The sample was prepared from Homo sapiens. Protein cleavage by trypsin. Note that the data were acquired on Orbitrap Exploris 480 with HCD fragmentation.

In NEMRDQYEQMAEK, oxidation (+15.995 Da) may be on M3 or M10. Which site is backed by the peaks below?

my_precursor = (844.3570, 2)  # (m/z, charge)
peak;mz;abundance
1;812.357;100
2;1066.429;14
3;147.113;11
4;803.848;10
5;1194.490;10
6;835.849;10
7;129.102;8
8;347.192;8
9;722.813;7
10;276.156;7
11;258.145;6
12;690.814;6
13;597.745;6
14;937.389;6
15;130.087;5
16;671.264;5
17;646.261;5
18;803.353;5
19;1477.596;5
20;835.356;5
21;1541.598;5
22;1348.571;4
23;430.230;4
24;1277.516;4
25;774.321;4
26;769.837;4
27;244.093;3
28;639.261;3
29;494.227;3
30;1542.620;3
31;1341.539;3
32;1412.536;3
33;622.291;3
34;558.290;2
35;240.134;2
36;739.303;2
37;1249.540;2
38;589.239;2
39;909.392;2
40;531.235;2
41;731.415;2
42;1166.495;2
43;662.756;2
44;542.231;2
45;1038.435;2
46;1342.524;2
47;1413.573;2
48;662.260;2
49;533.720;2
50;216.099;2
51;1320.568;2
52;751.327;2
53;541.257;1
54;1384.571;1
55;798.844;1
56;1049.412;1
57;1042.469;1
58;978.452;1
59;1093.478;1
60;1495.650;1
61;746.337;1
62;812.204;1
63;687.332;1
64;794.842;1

M10 accounts for b9 2+ at 597.745, b8 at 1066.429 and b9 at 1194.490, which M3 cannot do. It sits on M10: NEMRDQYEQM(+15.99)AEK.

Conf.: 0.99
Identified fragments:
129.102  y1-H2O
130.087  y1-NH3
147.113  y1
216.099  a2
244.093  b2
258.145  y2-H2O
276.156  y2
347.192  y3
430.230  y4-CH4SO
494.227  y4
531.235  b4
533.720  b8 2+
558.290  y5-CH4SO
589.239  b9-NH3 2+
597.745  b9 2+
622.291  y5
646.261  b5
662.260  b10-H2O 2+
662.756  b10-NH3 2+
671.264  b10 2+
687.332  y6-CH4SO
690.814  y11-CH4SO 2+
722.813  y11 2+
751.327  y6
774.321  b6
812.357  precursor-CH4SO 2+
835.356  precursor-H2O 2+
835.849  precursor-NH3 2+
909.392  a7
937.389  b7
978.452  y8-CH4SO
1038.435  a8
1042.469  y8
1049.412  b8-NH3
1066.429  b8
1093.478  y9-CH4SO
1166.495  a9
1194.490  b9
1277.516  b10-CH4SO
1341.539  b10
1384.571  a11
1412.536  b11
1477.596  b12-CH4SO
1541.598  b12